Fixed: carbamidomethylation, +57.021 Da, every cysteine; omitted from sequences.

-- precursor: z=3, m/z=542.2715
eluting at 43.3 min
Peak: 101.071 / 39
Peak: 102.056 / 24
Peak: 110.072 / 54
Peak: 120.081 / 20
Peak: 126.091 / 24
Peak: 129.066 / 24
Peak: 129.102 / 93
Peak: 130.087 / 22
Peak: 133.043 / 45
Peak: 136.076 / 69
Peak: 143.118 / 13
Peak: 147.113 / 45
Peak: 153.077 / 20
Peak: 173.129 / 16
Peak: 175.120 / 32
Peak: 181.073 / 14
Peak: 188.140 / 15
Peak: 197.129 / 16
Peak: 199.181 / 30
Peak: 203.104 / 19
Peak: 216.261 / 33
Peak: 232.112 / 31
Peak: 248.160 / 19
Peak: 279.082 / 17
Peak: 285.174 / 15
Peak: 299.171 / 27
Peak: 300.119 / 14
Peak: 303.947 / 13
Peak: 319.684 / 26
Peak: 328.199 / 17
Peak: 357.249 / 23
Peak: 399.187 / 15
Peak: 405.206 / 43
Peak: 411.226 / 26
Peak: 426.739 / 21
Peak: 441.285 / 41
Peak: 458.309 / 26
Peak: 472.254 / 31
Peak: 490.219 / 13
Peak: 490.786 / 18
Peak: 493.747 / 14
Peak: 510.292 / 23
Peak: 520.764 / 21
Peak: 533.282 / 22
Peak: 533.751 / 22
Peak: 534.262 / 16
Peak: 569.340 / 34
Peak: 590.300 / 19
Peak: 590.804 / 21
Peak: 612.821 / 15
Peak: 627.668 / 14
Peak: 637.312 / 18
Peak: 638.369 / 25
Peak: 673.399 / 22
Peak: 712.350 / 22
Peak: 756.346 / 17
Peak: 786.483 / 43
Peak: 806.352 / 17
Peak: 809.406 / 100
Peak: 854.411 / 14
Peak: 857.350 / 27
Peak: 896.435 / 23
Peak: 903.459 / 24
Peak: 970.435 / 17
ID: KAGALQCSPSDVYTK, confident
Calculated monoisotopic mass: 1623.7927 Da
Precursor mass error: +0.0 ppm
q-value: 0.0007
Organism: Mus musculus
Observed mass: 1623.793 Da
Residues whose order the peaks leave open: K1-A4, S10-D11
Labelled peaks: y1 = 147.113 | y2 = 248.160 | y3 = 411.226 | y4 = 510.292 | y6 = 712.350 | y7 = 809.406 | y7^2 = 405.206 | y8 = 896.435 | b4 = 328.199 | b5 = 441.285 | b6 = 569.340 | b6^2 = 285.174 | y1-H2O = 129.102 | y1-NH3 = 130.087 | b3-H2O^2 = 120.081 | internal PSD = 300.119 | internal PSDV = 399.187 | imm(Q) = 101.071 | imm(C(cam)) = 133.043 | imm(Y) = 136.076

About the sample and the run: Species: Mus musculus. Sample details: genotype: wild type; health: healthy. Digestion protease: trypsin. Instrument: Q Exactive HF-X, HCD.